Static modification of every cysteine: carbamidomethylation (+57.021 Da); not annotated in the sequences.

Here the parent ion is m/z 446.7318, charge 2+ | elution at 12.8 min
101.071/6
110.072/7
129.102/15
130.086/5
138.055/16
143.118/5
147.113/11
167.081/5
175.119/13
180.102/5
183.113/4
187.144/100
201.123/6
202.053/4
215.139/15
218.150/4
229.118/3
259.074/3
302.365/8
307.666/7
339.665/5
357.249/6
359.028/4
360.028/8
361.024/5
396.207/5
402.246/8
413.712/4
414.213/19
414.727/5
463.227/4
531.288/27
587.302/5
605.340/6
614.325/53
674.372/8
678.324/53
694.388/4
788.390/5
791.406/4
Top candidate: TLM[+15.9949]ENIR (98%)
Formula: C36H65N11O13S
Theoretical neutral mass: 891.4484 Da
Mass error: +0.7 ppm
Order not fixed by the main ion series: N5-I6
Peak annotations: a2+ 187.144, y5-CH4SO+ 614.325, y5+ 678.324, y4+ 531.288, b2+ 215.139, y1+ 175.119, y3+ 402.246, y5-CH4SO++ 307.666, y6++ 396.207, y5++ 339.665, y6+ 791.406

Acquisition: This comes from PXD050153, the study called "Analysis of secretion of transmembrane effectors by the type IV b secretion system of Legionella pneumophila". organism=Legionella pneumophila. The enzyme used for digestion was trypsin. Peptides were fragmented with HCD and the spectra were recorded on Q Exactive.